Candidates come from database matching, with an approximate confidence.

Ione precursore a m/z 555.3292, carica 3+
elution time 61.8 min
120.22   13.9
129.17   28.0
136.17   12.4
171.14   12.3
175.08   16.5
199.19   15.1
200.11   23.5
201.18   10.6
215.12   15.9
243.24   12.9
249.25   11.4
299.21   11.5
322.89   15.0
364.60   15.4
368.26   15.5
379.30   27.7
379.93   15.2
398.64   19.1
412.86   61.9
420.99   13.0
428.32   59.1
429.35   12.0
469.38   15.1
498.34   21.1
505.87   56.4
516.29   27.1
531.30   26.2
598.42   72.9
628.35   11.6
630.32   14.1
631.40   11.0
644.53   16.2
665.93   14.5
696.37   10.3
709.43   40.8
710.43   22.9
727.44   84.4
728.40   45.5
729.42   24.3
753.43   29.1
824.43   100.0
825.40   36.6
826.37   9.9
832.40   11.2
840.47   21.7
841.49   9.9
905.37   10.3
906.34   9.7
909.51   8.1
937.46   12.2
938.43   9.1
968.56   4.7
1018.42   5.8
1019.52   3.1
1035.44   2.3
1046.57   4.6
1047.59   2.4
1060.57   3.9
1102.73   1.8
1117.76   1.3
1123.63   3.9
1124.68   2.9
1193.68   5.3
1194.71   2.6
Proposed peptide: LREVPTGALEGLPALK
Match confidence: 99%
Other contenders: none in contention
Chemical formula: C75H130N20O22; Calculated monoisotopic mass: 1662.9669 Da; Error: -0.7 ppm; Bond coverage: 9 of 15; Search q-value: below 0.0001; Source protein: Chondroadherin-like protein (Chadl, E9Q7T7); Organism: Mus musculus; Observed mass: 1662.966 Da; Order not shown by the fragments: L1-E3, P5-T6, P13-K16
Annotated peaks:
120.22   13.9 = ?
129.17   28.0 = y1-H2O
136.17   12.4 = ?
171.14   12.3 = ?
175.08   16.5 = ?
199.19   15.1 = ?
200.11   23.5 = b3²⁺
201.18   10.6 = ?
215.12   15.9 = ?
243.24   12.9 = ?
249.25   11.4 = ?
299.21   11.5 = ?
322.89   15.0 = ?
364.60   15.4 = ?
368.26   15.5 = ?
379.30   27.7 = ?
379.93   15.2 = ?
398.64   19.1 = ?
412.86   61.9 = b8²⁺
420.99   13.0 = y8²⁺
428.32   59.1 = y4
429.35   12.0 = y4 M+1
469.38   15.1 = b9²⁺
498.34   21.1 = b4
505.87   56.4 = ?
516.29   27.1 = ?
531.30   26.2 = ?
598.42   72.9 = y6
628.35   11.6 = ?
630.32   14.1 = ?
631.40   11.0 = ?
644.53   16.2 = ?
665.93   14.5 = ?
696.37   10.3 = b6
709.43   40.8 = y7-H2O
710.43   22.9 = ?
727.44   84.4 = y7
728.40   45.5 = y7 M+1
729.42   24.3 = ?
753.43   29.1 = b7
824.43   100.0 = b8
825.40   36.6 = b8 M+1
826.37   9.9 = ?
832.40   11.2 = ?
840.47   21.7 = y8
841.49   9.9 = y8 M+1
905.37   10.3 = ?
906.34   9.7 = ?
909.51   8.1 = ?
937.46   12.2 = b9
938.43   9.1 = b9 M+1
968.56   4.7 = y10
1018.42   5.8 = ?
1019.52   3.1 = ?
1035.44   2.3 = ?
1046.57   4.6 = ?
1047.59   2.4 = ?
1060.57   3.9 = ?
1102.73   1.8 = ?
1117.76   1.3 = ?
1123.63   3.9 = b11
1124.68   2.9 = b11 M+1
1193.68   5.3 = ?
1194.71   2.6 = ?

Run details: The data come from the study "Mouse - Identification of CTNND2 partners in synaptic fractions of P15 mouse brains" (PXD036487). The sample under study is from Mus musculus. Recorded for this sample: strain: Swiss; material: brain synaptic membrane fraction; time: postnatal day 15. The proteins had been digested by trypsin. MS instrument: Orbitrap Fusion | fragmentation: HCD. Low-resolution MS/MS; allow 0.5 m/z on fragment masses.